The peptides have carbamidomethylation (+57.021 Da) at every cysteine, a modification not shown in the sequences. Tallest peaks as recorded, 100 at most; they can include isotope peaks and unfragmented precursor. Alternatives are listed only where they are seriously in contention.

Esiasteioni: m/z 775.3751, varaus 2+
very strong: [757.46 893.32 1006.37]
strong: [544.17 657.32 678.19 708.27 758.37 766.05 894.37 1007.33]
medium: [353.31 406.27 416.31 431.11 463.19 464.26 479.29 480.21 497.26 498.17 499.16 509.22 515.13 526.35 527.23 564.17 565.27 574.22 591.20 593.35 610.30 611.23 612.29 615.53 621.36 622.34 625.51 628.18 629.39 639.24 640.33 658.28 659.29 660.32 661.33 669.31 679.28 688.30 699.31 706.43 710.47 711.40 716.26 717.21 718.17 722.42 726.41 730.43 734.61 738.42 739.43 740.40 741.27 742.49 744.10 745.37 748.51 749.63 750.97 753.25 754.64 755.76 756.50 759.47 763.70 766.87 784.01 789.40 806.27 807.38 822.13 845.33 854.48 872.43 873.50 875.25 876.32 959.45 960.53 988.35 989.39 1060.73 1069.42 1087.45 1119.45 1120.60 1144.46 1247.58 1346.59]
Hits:
1. SSQQILSQSQGSDGK, 99%
PTMs: none | Chemical formula: C61H104N20O27 | Monoisotopic mass: 1548.7380 Da | Precursor error: -1.5 ppm | Matched intensity: 48% | Bond coverage: 11 of 14 | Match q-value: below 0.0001 | Measured neutral mass: 1548.736 Da
Assigned peaks:
* 431.11 = b4
* 463.19 = y5
* 464.26 = y5 13C
* 527.23 = b5-NH3
* 544.17 = b5
* 574.22 = y6-NH3
* 591.20 = y6
* 639.24 = b6-H2O
* 657.32 = b6
* 658.28 = b6 13C
* 678.19 = y7
* 679.28 = y7 13C
* 688.30 = y13^2+
* 766.05 = parent-H2O^2+
* 806.27 = y8
* 807.38 = y8 13C
* 872.43 = b8
* 873.50 = b8 13C
* 893.32 = y9
* 894.37 = y9 13C
* 959.45 = b9
* 988.35 = y10-H2O
* 989.39 = y10-NH3
* 1006.37 = y10
* 1007.33 = y10 13C
* 1069.42 = b10-H2O
* 1087.45 = b10
* 1119.45 = y11
* 1120.60 = y11 13C
* 1144.46 = b11
* 1247.58 = y12
* 1346.59 = b13

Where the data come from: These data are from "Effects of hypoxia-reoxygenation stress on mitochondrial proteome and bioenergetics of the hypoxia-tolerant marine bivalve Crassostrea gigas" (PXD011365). Taxonomy: Magallana gigas. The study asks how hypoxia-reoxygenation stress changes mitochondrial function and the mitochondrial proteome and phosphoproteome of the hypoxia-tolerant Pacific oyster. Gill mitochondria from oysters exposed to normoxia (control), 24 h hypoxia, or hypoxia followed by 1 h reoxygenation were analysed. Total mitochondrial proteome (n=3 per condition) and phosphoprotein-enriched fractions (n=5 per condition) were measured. Sample conditions: material: gill mitochondria; extract: phosphoprotein-enriched mitochondrial proteins. Enzyme: trypsin. Fragment m/z values are accurate only to about 0.5.